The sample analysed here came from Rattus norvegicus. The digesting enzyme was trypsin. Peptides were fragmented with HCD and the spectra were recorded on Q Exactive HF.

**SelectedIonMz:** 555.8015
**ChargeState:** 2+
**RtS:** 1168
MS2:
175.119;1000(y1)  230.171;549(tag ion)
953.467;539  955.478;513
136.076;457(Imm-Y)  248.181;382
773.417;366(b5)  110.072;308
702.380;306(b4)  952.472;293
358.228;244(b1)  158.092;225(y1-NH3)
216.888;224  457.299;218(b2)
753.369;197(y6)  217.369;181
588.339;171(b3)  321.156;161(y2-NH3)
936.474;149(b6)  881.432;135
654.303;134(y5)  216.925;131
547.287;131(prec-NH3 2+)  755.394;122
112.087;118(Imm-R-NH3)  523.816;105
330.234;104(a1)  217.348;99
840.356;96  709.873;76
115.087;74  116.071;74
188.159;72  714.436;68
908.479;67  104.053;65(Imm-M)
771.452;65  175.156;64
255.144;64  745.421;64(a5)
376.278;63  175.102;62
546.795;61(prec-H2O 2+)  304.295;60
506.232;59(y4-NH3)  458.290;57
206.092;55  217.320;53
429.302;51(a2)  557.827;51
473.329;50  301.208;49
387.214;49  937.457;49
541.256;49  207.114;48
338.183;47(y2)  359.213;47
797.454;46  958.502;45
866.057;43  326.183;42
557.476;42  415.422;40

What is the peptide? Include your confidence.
{"(+229.16)-QVMNAYR": "high, 99%"}